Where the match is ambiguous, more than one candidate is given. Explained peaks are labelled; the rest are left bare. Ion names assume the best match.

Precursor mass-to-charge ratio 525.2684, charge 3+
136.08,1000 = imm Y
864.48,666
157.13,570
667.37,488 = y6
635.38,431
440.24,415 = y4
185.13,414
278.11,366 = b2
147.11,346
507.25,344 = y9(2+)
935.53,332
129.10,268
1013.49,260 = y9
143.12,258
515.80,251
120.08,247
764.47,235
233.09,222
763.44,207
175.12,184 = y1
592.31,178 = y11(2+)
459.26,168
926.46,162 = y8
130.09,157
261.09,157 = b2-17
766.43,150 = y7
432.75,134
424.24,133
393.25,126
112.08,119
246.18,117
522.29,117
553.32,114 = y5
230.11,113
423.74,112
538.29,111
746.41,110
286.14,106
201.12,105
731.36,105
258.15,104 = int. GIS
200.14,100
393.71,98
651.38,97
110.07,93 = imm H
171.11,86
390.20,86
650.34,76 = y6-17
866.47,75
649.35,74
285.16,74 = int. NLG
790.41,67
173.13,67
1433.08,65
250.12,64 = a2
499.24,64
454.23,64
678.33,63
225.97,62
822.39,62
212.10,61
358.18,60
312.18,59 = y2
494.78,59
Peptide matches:
#1 YNLGISC(cam)VNLGAHR	0.99
Modified residues: carbamidomethylation on C7
Molecular formula: C67H108N22O20S
Monoisotopic mass: 1572.7831 Da
Backbone bonds with an ion: 10 of 13
Precursor neutral mass: 1572.783 Da
Order taken from the database: Y1-N2, G4-I5, G11-A12
Probably co-isolated: LATQLEFVK (2+, m/z 524.80): 147.11 = y1, 185.13 = b2, 246.18 = y2, 393.25 = y3, 522.29 = y4, 635.38 = y5, 763.44 = y6, 864.48 = y7, 935.53 = y8

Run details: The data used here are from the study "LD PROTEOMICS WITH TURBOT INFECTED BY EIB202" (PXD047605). Sample species: Scophthalmus maximus. Conditions of this sample: material: liver lipid droplets; time: 48 hours post-injection; treatment: PBS injection (control). Protein digestion was performed with trypsin. Peptides were fragmented with HCD and the spectra were recorded on Q Exactive HF.